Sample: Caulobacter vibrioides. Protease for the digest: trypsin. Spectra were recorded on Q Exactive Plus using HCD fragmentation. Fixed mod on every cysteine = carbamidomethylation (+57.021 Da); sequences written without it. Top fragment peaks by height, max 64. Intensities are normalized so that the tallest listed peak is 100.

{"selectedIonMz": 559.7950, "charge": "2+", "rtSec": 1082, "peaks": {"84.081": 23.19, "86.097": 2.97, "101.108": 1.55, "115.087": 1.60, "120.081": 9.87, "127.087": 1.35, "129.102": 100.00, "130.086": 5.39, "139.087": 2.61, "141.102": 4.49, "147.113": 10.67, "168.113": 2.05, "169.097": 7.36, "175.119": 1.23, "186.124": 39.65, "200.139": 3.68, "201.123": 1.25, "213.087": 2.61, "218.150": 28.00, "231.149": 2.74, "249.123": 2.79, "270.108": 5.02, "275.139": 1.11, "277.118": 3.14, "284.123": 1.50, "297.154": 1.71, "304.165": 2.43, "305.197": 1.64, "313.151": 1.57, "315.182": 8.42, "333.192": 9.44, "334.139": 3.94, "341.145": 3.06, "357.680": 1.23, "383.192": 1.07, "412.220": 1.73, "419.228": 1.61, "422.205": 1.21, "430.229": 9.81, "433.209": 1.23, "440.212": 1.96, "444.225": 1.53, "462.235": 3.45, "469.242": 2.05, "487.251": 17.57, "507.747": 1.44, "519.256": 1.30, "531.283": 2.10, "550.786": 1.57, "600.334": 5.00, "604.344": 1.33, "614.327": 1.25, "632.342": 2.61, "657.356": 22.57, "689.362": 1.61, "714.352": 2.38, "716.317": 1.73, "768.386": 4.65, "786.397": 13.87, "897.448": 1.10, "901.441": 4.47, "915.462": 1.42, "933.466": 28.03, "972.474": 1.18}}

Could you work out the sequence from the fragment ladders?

The precursor, m/z 559.7950 with charge state 2+, has neutral mass 1117.575 Da.

y ions read from the C-terminal end; the starting point is water plus a proton (19.018):
y1 147.113: +128.095 = K
y2 218.150: +71.037 = A
y4 430.229: +212.079 = possibly D + P (order not shown)
y5 487.251: +57.022 = G
y6 600.334: +113.083 = L/I
y7 657.356: +57.022 = G
y8 786.397: +129.041 = E
y9 933.466: +147.069 = F
Subtract the last y ion from the whole peptide (MH+): 185.12 = possibly G + K (order not shown)

b series, read from the N-terminus, starting from a proton (1.007):
b2 186.124: +185.117 = possibly G + K (order not shown)
b3 333.192: +147.068 = F
b4 462.235: +129.043 = E
b5 519.256: +57.021 = G
b6 632.342: +113.086 = L/I
b7 689.362: +57.020 = G
b9 901.441: +212.079 = possibly D + P (order not shown)
b10 972.474: +71.033 = A
What remains between the final b ion and the whole peptide (MH+, less water)? 128.10 = K

From these steps alone: {185.117}FEGLG{212.079}AK. I and L are not distinguished.

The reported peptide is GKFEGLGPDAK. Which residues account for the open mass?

GK accounts for the 185.117 gap (calc. 185.116).
PD accounts for the 212.079 gap (calc. 212.080).
Whole peptide: calculated 1117.577 Da, measured 1117.575.

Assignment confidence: very strong, 99%
Fragment ions: y1 at 147.11, y2 at 218.15, y4 at 430.23, y5 at 487.25, y6 at 600.33, y7 at 657.36, y8 at 786.40, y9 at 933.47, y10²⁺ at 531.28, b2 at 186.12, b3 at 333.19, b4 at 462.24, b5 at 519.26, b6 at 632.34, b7 at 689.36, b9 at 901.44, b10 at 972.47, y1-H2O at 129.10, y1-NH3 at 130.09, y2-H2O at 200.14, y2-NH3 at 201.12, y4-H2O at 412.22, y5-H2O at 469.24, y8-H2O at 768.39, y9-H2O at 915.46, b2-H2O at 168.11, b2-NH3 at 169.10, b3-H2O at 315.18, b4-H2O at 444.23, b6-H2O at 614.33, a3 at 305.20, a6 at 604.34, p-H2O²⁺ at 550.79, int. PD at 213.09, int. FE-CO at 249.12, int. GPD at 270.11, int. FE at 277.12, int. PDA at 284.12, int. FEG at 334.14, int. GPDA at 341.15, int. LGPD at 383.19, immonium K-NH3 at 84.08, immonium L/I at 86.10, immonium K at 101.11, immonium F at 120.08